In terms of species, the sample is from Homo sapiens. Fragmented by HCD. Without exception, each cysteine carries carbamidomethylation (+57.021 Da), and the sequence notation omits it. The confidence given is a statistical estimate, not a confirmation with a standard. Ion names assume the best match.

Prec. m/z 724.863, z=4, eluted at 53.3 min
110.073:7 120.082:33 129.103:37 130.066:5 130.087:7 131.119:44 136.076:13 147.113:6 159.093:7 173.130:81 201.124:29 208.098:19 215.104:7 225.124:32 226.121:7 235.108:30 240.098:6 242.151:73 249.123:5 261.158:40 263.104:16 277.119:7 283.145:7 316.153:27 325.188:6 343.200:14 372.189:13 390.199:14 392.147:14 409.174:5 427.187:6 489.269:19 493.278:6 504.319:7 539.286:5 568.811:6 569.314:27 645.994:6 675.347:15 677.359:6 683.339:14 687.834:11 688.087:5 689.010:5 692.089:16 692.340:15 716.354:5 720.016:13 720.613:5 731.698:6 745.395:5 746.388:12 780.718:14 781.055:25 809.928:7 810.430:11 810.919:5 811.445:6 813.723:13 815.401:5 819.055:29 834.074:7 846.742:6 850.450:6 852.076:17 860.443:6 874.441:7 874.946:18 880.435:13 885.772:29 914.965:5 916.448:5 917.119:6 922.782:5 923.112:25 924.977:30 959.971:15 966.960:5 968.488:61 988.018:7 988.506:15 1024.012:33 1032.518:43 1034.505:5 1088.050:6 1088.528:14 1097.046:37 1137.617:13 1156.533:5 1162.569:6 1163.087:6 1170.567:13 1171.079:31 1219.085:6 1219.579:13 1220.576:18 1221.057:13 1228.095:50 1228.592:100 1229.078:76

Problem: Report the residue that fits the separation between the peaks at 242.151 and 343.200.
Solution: Measured gap 101.049 versus residue mass 101.048: a match to threonine (T).

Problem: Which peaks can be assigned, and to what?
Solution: 147.113 -> y1 | 261.158 -> y2 | 390.199 -> y3 | 489.269 -> y4 | 675.347 -> y5 | 746.388 -> y6 | 860.443 -> y7 | 745.395 -> y12^2 | 809.928 -> y13^2 | 874.441 -> y14^2 | 924.977 -> y15^2 | 968.488 -> y16^2 | 645.994 -> y16^3 | 1032.518 -> y17^2 | 1097.046 -> y18^2 | 731.698 -> y18^3 | 1170.567 -> y19^2 | 780.718 -> y19^3 | 1228.095 -> y20^2 | 819.055 -> y20^3 | 852.076 -> y21^3 | 885.772 -> y22^3 | 242.151 -> b2 | 343.200 -> b3 | 129.103 -> y1-18 | 130.087 -> y1-17 | 372.189 -> y3-18 | 916.448 -> y15-17^2 | 959.971 -> y16-17^2 | 1024.012 -> y17-17^2 | 1088.050 -> y18-18^2 | 1088.528 -> y18-17^2 | 1219.085 -> y20-18^2 | 1219.579 -> y20-17^2 | 225.124 -> b2-17 | 325.188 -> b3-18 | 539.286 -> b5-18 | 815.401 -> b7-18 | 720.613 -> prec-17^4 | 173.130 -> internal TV-28 | 201.124 -> internal TV | 215.104 -> internal VD | 235.108 -> internal DF-28 | 249.123 -> internal FE-28 | 263.104 -> internal DF | 277.119 -> internal FE | 316.153 -> internal TVD | 392.147 -> internal DFE | 120.082 -> immonium F | 159.093 -> immonium W | 781.055 -> y19^3 isotope | 810.430 -> y13^2 isotope | 1171.079 -> y19^2 isotope | 1228.592 -> y20^2 isotope

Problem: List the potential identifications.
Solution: LQTVDFEQSTEETRKMINAWVENK
Certainty: firm
Not ruled out: nothing close

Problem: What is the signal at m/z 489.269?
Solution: m/z: 489.269 | Ion: y4 | Description: the last 4 residues (VENK), charge 1+

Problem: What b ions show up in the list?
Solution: b2 and b3.

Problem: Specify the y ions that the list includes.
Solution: y1, y2, y3, y4, y5, y6, y7, y12, y13, y14, y15, y16, y17, y18, y19, y20, y21 and y22.